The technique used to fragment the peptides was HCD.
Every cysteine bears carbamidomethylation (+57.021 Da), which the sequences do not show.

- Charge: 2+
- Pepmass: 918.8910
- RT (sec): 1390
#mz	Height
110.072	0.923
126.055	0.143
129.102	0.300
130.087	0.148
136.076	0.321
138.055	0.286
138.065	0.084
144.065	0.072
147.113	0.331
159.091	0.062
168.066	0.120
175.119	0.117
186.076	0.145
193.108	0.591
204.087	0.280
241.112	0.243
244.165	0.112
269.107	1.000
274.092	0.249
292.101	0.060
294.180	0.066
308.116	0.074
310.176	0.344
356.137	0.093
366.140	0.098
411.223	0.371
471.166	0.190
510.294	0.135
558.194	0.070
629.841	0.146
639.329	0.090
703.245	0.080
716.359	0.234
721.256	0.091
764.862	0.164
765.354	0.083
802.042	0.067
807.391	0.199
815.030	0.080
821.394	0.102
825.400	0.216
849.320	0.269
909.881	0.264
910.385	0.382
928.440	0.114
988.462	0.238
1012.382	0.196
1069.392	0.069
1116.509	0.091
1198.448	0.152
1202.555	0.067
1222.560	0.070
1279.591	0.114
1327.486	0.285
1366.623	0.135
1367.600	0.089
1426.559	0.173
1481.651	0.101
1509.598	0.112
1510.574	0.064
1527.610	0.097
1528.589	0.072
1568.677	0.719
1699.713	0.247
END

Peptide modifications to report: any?
No, none to report.

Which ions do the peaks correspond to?
110.072 immonium H, 129.102 y1-H2O, 130.087 y1-NH3, 136.076 immonium Y, 147.113 y1, 241.112 a2, 269.107 b2, 310.176 y2, 356.137 b3, 411.223 y3, 471.166 b4, 510.294 y4, 558.194 b5, 639.329 y5, 703.245 b6-H2O, 721.256 b6, 807.391 y7-H2O, 825.400 y7, 849.320 b7, 909.881 parent-H2O 2+, 910.385 parent-NH3 2+, 988.462 y8, 1012.382 b8, 1116.509 y9, 1198.448 b10, 1279.591 y10, 1327.486 b11, 1366.623 y11, 1426.559 b12, 1481.651 y12, 1509.598 b13-H2O, 1510.574 b13-NH3, 1527.610 b13, 1568.677 y13, 1699.713 y14

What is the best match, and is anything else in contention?
HMSDSYQYGEEVTYK - very strong

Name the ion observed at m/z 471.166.
It is b4 at m/z 471.166: the first 4 residues (HMSD), charge 1+.

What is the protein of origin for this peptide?
Complement factor H (CFH, P08603), residues 944 to 958.

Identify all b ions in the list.
b2, b3, b4, b5, b6, b7, b8, b10, b11, b12 and b13.

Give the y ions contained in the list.
y1, y2, y3, y4, y5, y7, y8, y9, y10, y11, y12, y13 and y14.